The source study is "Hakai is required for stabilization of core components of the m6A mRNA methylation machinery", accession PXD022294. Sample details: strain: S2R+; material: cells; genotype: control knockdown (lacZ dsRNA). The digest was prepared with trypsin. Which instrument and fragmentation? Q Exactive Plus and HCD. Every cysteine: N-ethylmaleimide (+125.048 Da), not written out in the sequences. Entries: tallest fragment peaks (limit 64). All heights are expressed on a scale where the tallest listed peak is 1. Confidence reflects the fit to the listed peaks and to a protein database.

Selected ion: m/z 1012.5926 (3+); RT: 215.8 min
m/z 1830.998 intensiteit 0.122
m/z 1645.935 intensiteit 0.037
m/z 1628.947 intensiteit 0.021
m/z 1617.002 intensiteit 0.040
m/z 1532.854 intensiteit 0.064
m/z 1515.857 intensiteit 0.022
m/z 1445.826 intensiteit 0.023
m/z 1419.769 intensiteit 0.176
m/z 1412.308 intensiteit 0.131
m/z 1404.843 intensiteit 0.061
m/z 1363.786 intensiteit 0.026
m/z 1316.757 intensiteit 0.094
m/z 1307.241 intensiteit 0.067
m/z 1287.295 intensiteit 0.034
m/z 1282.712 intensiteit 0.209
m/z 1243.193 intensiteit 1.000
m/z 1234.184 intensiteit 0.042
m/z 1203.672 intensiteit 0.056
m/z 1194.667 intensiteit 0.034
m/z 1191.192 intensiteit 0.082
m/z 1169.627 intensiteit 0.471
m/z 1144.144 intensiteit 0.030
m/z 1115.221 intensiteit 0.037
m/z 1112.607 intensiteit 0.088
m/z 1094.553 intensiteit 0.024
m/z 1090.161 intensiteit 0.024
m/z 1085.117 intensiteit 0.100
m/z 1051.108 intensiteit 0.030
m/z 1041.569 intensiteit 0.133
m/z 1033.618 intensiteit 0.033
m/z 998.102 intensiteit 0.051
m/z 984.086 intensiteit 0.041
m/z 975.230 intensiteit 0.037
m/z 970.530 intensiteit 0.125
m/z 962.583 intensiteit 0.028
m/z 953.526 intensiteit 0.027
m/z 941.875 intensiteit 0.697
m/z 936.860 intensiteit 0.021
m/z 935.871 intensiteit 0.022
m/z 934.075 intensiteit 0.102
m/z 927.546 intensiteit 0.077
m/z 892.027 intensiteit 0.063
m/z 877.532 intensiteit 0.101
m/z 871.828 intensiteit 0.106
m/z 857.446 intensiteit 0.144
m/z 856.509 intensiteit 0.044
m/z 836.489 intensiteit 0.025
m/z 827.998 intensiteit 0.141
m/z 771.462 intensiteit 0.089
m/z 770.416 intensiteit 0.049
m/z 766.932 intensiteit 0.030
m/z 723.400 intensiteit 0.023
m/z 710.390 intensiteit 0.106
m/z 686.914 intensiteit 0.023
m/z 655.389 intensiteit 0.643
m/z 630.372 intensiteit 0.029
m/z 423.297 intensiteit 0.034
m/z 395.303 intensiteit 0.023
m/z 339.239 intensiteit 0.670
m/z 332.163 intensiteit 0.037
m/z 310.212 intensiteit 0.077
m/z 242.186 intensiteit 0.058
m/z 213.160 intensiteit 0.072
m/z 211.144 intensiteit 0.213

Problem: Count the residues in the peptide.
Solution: Number of residues: 30.

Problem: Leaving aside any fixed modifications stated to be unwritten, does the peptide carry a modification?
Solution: No.

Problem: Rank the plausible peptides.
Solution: LVPLKPTGELAASILLHLGAALSDPNAVVR [secure, 99%]

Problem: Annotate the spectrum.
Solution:
655.39 y6+
770.42 y7+
857.45 y8+
970.53 y9+
1041.57 y10+
1112.61 y11+
1169.63 y12+
1282.71 y13+
1419.77 y14+
710.39 y14++
1532.85 y15+
766.93 y15++
1645.94 y16+
1051.11 y21++
1144.14 y23++
1194.67 y24++
1243.19 y25++
1307.24 y26++
1363.79 y27++
1412.31 y28++
941.88 y28+++
213.16 b2+
310.21 b3+
423.30 b4+
1617.00 b16+
877.53 b17++
934.08 b18++
962.58 b19++
998.10 b20++
1033.62 b21++
1090.16 b22++
1191.19 b24++
1234.18 y25-H2O++
630.37 b13-H2O++
686.91 b14-H2O++
395.30 a4+
211.14 int(PL)
242.19 int(LK)
339.24 int(PLK)